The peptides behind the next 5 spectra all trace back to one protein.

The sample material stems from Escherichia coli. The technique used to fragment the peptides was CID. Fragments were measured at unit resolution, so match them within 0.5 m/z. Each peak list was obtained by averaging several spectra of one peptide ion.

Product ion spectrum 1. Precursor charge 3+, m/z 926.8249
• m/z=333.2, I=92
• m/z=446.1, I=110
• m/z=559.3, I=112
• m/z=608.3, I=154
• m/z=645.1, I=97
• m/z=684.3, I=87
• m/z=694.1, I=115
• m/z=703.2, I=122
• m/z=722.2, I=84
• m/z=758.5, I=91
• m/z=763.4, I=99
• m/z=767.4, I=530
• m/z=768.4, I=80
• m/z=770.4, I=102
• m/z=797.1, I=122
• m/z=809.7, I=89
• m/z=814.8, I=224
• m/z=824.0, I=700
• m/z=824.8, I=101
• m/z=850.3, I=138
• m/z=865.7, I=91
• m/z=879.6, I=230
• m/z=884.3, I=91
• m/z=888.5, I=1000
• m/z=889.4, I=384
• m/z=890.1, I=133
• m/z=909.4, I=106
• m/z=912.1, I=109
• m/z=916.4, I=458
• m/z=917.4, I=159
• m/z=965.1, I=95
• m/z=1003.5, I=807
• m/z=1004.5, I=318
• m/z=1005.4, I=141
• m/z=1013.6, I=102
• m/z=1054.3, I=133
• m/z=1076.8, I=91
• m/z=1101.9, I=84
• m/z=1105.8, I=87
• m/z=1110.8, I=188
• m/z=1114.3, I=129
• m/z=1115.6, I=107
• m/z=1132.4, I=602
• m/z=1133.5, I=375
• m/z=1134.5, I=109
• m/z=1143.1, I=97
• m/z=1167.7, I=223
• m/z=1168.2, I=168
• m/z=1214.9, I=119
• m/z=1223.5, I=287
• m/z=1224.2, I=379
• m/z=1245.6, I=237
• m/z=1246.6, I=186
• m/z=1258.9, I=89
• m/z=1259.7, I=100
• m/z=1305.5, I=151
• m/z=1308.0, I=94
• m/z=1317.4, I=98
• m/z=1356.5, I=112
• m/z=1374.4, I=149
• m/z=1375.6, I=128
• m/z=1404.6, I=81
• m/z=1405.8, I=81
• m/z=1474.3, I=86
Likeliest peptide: SPYFINKPETGAVELESPFILLADK (near certain)
Assignments:
m/z 446.1: y4
m/z 559.3: y5
m/z 608.3: b5
m/z 703.2: b13++
m/z 722.2: b6
m/z 767.4: b14++
m/z 814.8: b15-H2O++
m/z 824.0: b15++
m/z 850.3: b7
m/z 888.5: b16++
m/z 916.4: y8
m/z 917.4: y8 M+1
m/z 965.1: y18++
m/z 1003.5: y9
m/z 1004.5: y9 M+1
m/z 1132.4: y10
m/z 1133.5: y10 M+1
m/z 1223.5: b22++
m/z 1245.6: y11
m/z 1246.6: y11 M+1
m/z 1258.9: b23++
m/z 1305.5: b12
m/z 1404.6: b13

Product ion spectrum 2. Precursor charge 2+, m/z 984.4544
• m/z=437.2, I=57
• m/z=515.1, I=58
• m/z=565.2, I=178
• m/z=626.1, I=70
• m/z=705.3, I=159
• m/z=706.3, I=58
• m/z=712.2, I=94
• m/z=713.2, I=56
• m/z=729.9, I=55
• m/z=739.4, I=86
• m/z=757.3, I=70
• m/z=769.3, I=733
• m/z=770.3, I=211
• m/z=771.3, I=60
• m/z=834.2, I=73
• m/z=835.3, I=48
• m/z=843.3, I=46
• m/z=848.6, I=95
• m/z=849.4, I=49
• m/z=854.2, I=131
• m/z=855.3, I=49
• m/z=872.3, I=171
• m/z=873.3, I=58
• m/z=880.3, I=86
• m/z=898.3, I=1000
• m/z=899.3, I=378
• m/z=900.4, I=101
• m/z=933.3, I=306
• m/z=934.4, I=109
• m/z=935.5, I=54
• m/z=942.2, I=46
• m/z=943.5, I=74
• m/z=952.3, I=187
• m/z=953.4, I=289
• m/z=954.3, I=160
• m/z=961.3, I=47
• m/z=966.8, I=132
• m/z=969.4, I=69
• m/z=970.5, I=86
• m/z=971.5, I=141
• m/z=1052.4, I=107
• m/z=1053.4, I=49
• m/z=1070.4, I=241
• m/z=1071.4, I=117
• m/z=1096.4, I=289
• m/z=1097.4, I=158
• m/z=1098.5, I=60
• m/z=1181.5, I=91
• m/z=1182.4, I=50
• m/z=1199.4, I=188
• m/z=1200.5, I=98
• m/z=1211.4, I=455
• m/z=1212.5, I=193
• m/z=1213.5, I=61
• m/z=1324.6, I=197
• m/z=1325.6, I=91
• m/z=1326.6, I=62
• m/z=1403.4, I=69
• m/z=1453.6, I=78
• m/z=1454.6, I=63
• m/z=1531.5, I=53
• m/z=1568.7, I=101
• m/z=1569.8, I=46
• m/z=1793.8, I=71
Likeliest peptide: TGLQDELDVVEGM[Oxidation]QFDR (near certain)
Assignments:
m/z 437.2: y3
m/z 515.1: b5
m/z 565.2: y4
m/z 626.1: b6-H2O
m/z 712.2: y5
m/z 713.2: y5 M+1
m/z 739.4: b7-H2O
m/z 757.3: b7
m/z 769.3: y6
m/z 770.3: y6 M+1
m/z 872.3: b8
m/z 873.3: b8 M+1
m/z 880.3: y7-H2O
m/z 898.3: y7
m/z 899.3: y7 M+1
m/z 943.5: a9
m/z 953.4: b9-H2O
m/z 954.3: b9-H2O M+1
m/z 971.5: b9
m/z 1052.4: b10-H2O
m/z 1070.4: b10
m/z 1071.4: b10 M+1
m/z 1096.4: y9
m/z 1097.4: y9 M+1
m/z 1181.5: b11-H2O
m/z 1199.4: b11
m/z 1200.5: b11 M+1
m/z 1211.4: y10
m/z 1212.5: y10 M+1
m/z 1324.6: y11
m/z 1325.6: y11 M+1
m/z 1453.6: y12
m/z 1454.6: y12 M+1
m/z 1531.5: b14
m/z 1568.7: y13
m/z 1569.8: y13 M+1
m/z 1793.8: b16

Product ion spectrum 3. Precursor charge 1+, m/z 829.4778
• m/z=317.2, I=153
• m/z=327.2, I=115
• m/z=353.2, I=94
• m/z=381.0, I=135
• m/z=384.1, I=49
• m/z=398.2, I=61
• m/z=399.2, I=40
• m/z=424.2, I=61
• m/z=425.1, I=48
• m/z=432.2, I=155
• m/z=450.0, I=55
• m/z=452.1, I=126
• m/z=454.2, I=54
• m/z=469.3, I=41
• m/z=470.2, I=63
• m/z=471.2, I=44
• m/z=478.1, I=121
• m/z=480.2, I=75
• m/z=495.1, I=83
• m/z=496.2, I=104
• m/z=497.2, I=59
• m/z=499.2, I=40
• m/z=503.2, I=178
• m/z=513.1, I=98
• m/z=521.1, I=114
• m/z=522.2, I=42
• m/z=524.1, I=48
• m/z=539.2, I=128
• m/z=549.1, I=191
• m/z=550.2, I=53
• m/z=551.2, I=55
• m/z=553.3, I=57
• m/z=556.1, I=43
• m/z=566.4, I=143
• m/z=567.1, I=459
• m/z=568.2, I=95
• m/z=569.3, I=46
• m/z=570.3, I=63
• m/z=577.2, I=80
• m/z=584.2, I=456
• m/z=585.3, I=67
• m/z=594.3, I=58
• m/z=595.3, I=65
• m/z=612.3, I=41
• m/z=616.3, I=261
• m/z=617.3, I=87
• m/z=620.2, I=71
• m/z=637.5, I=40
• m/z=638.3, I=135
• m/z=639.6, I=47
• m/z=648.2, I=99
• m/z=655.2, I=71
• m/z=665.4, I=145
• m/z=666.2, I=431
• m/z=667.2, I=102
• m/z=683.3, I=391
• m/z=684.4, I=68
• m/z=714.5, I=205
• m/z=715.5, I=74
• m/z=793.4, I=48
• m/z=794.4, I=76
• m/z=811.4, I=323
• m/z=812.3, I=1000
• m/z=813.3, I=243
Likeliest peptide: NVLADAVK (near certain)
Assignments:
m/z 317.2: y3
m/z 327.2: b3
m/z 432.2: y4
m/z 495.1: b5-H2O
m/z 503.2: y5
m/z 584.2: b6
m/z 585.3: b6 M+1
m/z 616.3: y6
m/z 617.3: y6 M+1
m/z 665.4: b7-H2O
m/z 683.3: b7
m/z 684.4: b7 M+1
m/z 811.4: prec-H2O

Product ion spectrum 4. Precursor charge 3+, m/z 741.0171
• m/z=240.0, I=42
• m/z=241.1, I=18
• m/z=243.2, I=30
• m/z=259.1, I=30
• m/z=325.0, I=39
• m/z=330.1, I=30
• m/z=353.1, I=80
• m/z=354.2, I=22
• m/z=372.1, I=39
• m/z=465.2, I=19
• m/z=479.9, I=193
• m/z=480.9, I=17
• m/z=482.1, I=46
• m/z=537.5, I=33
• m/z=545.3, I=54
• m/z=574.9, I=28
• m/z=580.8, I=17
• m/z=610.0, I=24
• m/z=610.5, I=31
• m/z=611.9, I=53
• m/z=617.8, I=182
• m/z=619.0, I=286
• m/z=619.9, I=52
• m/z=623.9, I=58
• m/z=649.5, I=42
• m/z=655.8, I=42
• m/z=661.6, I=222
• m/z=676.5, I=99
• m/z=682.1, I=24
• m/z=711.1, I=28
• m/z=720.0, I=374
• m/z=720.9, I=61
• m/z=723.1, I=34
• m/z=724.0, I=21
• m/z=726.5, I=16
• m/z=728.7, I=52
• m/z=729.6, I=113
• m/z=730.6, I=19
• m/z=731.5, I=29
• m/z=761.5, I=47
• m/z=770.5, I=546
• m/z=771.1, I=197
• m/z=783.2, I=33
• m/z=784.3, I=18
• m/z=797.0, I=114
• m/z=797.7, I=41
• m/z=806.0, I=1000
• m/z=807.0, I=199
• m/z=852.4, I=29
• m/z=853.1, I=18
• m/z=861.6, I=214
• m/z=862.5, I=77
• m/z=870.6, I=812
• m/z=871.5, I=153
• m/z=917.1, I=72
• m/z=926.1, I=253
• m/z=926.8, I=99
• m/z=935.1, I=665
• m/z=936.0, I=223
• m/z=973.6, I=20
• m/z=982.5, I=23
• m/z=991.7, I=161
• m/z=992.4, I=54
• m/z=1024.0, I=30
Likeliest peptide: Q[Gln->pyro-Glu]QIEEATSDYDREKLQER (near certain)
Assignments:
m/z 240.0: b2
m/z 353.1: b3
m/z 354.2: b3 M+1
m/z 479.9: y7++
m/z 482.1: b4
m/z 545.3: y4
m/z 617.8: y15-H2O+++
m/z 619.0: y9++
m/z 661.6: y16+++
m/z 676.5: y10++
m/z 720.0: y11++
m/z 770.5: y12++
m/z 797.0: y13-H2O++
m/z 806.0: y13++
m/z 852.4: b8-H2O
m/z 861.6: y14-H2O++
m/z 870.6: y14++
m/z 926.1: y15-H2O++
m/z 935.1: y15++
m/z 991.7: y16++
m/z 1024.0: b17++

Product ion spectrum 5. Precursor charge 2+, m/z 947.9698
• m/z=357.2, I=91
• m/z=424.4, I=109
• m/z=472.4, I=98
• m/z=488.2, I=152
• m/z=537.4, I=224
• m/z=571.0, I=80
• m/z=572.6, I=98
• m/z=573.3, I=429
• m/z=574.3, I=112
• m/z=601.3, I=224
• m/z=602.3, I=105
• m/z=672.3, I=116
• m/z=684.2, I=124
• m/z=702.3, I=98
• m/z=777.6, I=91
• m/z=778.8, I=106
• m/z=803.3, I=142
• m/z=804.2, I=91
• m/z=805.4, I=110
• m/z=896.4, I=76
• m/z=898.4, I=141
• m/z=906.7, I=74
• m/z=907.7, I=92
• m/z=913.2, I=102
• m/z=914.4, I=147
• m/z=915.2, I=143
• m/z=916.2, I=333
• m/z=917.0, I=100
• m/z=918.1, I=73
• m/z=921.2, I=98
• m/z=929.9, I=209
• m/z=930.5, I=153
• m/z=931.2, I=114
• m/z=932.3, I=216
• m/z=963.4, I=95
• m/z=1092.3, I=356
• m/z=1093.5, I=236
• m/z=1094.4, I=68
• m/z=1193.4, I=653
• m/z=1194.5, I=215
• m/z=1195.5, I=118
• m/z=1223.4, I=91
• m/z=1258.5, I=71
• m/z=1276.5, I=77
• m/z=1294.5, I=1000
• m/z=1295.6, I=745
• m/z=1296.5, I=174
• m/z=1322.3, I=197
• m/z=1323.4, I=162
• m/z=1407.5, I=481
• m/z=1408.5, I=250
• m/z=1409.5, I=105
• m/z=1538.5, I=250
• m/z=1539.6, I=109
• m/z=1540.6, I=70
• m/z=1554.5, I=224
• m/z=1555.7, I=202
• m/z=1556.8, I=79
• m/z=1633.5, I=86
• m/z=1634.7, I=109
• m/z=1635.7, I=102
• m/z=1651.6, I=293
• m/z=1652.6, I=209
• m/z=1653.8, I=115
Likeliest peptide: VAGLM[Oxidation]ITTEC[Carbamidomethyl]MVTDLPK (near certain)
Assignments:
m/z 357.2: y3
m/z 488.2: b5
m/z 573.3: y5
m/z 574.3: y5 M+1
m/z 601.3: b6
m/z 602.3: b6 M+1
m/z 672.3: y6
m/z 684.2: b7-H2O
m/z 702.3: b7
m/z 803.3: y7 or b8
m/z 898.4: y16++
m/z 914.4: b9-H2O
m/z 932.3: b9
m/z 963.4: y8
m/z 1092.3: y9
m/z 1093.5: y9 M+1
m/z 1193.4: y10
m/z 1194.5: y10 M+1
m/z 1223.4: b11
m/z 1276.5: y11-H2O
m/z 1294.5: y11
m/z 1295.6: y11 M+1
m/z 1407.5: y12
m/z 1408.5: y12 M+1
m/z 1538.5: b14
m/z 1539.6: b14 M+1
m/z 1554.5: y13
m/z 1555.7: y13 M+1
m/z 1651.6: b15
m/z 1652.6: b15 M+1

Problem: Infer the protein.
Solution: Chaperonin GroEL (groEL, P0A6F5).

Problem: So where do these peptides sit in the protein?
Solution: NVLADAVK (21-28), TGLQDELDVVEGMQFDR (181-197), SPYFINKPETGAVELESPFILLADK (201-225), QQIEEATSDYDREKLQER (351-368), VAGLMITTECMVTDLPK (510-526).

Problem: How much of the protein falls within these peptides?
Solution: 85 of 548 residues, which is 16%.